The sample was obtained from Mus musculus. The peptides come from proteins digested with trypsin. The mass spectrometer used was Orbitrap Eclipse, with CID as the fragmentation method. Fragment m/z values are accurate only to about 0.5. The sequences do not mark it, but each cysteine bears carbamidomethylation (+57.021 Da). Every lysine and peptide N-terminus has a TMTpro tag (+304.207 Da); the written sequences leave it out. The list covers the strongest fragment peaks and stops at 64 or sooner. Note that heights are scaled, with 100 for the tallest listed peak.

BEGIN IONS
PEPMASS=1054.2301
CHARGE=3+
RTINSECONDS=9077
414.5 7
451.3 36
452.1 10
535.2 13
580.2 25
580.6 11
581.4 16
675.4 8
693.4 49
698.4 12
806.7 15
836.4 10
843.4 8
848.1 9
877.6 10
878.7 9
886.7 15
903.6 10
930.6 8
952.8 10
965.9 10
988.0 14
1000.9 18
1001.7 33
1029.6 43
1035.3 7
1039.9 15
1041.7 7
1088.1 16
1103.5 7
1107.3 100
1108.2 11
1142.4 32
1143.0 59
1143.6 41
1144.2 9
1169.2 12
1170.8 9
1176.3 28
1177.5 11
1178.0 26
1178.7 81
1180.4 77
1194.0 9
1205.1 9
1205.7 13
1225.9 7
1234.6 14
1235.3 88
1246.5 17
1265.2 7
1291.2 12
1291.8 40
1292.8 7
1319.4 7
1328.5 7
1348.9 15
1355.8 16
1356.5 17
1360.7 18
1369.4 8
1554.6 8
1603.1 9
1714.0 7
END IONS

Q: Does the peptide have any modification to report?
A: No.

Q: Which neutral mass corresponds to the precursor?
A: A neutral mass of 3159.668 Da follows from (m/z − 1.00728) × 3.

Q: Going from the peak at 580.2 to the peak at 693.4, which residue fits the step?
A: The difference is 113.2, which corresponds to leucine or isoleucine (L/I), residue mass 113.1.

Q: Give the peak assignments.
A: y1 = 451.3, y2 = 580.2, y3 = 693.4, y4 = 806.7, y5 = 877.6, b2 = 535.2, b3 = 698.4, b8 = 1246.5, b14++ = 965.9, b15++ = 1000.9, b17++ = 1107.3, b18++ = 1143.0, b19++ = 1178.0, b20++ = 1234.6, b21++ = 1291.2, b22++ = 1355.8, y3-H2O = 675.4, y6-H2O = 930.6, b16-H2O++ = 1041.7, b19-H2O++ = 1169.2, b20-H2O++ = 1225.9, b12++ or y13-H2O++ = 843.4, y10 or b9 = 1360.7

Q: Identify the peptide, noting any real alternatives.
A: MVYSTCSLNPVEDEAVIAALLEK
Assignment confidence: confident

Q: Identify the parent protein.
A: RNA cytosine C(5)-methyltransferase NSUN2 (Nsun2, Q1HFZ0), residues 316 to 338.

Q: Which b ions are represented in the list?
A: b2, b3, b8, b14, b15, b17, b18, b19, b20, b21 and b22.